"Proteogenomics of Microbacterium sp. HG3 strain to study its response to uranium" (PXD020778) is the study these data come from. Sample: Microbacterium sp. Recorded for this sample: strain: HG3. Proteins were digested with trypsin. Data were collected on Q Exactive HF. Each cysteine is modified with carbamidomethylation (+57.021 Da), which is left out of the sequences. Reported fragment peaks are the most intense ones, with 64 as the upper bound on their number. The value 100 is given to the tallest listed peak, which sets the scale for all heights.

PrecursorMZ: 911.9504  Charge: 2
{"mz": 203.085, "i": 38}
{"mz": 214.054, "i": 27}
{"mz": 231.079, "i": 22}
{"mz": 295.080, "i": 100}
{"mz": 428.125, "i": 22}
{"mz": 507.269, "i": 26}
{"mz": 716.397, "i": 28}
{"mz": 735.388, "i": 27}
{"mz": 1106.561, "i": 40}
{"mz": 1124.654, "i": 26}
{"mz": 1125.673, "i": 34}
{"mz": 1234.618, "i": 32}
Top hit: M(+15.99)M(+15.99)TSDTPLVVVENVQK
Est. probability: 60%
Lower-ranked matches: anything else 40%
Matched peaks:
{"mz": 203.085, "i": 38} unassigned
{"mz": 214.054, "i": 27} unassigned
{"mz": 231.079, "i": 22} b2-CH4SO
{"mz": 295.080, "i": 100} b2
{"mz": 428.125, "i": 22} unassigned
{"mz": 507.269, "i": 26} unassigned
{"mz": 716.397, "i": 28} y6
{"mz": 735.388, "i": 27} unassigned
{"mz": 1106.561, "i": 40} unassigned
{"mz": 1124.654, "i": 26} y10
{"mz": 1125.673, "i": 34} unassigned
{"mz": 1234.618, "i": 32} unassigned